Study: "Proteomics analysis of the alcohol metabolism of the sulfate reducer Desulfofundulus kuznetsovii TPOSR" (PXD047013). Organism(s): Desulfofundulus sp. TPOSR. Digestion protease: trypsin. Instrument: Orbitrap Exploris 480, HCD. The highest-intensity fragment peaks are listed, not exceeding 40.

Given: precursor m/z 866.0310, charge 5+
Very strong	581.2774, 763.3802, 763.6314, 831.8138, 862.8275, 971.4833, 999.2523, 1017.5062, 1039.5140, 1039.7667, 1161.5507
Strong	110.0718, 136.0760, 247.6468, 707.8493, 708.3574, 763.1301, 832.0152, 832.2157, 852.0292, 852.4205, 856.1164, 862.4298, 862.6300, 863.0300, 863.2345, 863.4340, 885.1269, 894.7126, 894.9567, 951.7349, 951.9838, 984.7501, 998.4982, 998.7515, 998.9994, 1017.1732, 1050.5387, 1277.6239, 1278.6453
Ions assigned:
- 581.28: b11-NH3^2+
- 1017.51: y27^3+ M+1
- 1161.55: b11-NH3
- 971.48: y26^3+
- 862.83: precursor-NH3^5+ M+1
- 863.23: precursor-NH3^5+ M+3
- 863.03: precursor-NH3^5+ M+2
- 1017.17: y27^3+
- 136.08: Imm-Y
- 862.63: precursor-NH3^5+
- 1277.62: b12
- 247.65: y3^2+
- 110.07: Imm-H
- 885.13: y23^3+
- 708.36: b13^2+ M+1
- 862.43: precursor-H2O^5+
- 856.12: y22^3+
- 707.85: b13^2+
Call: ATYGMDIGRNVVHGSDSPASAGREINLFFSPEELVDYRR 60%
Observed mass: 4325.119 Da